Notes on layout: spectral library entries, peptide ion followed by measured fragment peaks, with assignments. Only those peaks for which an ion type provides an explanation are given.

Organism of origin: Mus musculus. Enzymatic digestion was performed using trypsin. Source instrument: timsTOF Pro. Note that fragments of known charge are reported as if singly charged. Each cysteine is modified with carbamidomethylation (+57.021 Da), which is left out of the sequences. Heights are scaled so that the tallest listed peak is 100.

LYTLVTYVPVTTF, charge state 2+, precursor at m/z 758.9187
<pre>
	267.133 (15) [y2]
	277.155 (7) [b2]
	280.166 (10) [PVT-H2O internal]
	298.174 (10) [PVT internal]
	360.191 (18) [b3-H2O]
	364.187 (9) [VTY internal]
	368.181 (14) [y3]
	378.202 (24) [b3]
	399.222 (8) [PVTT internal]
	473.274 (20) [b4-H2O]
	477.269 (17) [YTLV internal]
	491.285 (12) [b4]
	562.358 (11) [a5]
	564.302 (100) [y5]
	590.352 (26) [b5]
	673.390 (20) [b6-H2O]
	691.402 (11) [b6]
	836.454 (32) [b7-H2O]
	854.462 (26) [b7]
	925.534 (6) [a8]
	935.520 (28) [b8-H2O]
	953.533 (23) [b8]
</pre>
Confidence: 99%

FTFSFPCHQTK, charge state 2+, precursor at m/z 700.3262
<pre>
	221.128 (6) [a2]
	249.123 (6) [b2]
	378.180 (7) [b3-H2O]
	396.189 (4) [b3]
	459.215 (4) [y7 2+]
	465.210 (8) [b4-H2O]
	483.223 (10) [b4]
	513.279 (8) [y4]
	523.205 (4) [PCHQ internal]
	673.307 (6) [y5]
	770.359 (100) [y6]
	917.428 (19) [y7]
	1004.458 (29) [y8]
	1151.528 (29) [y9]
	1252.573 (19) [y10]
</pre>
Confidence: 99%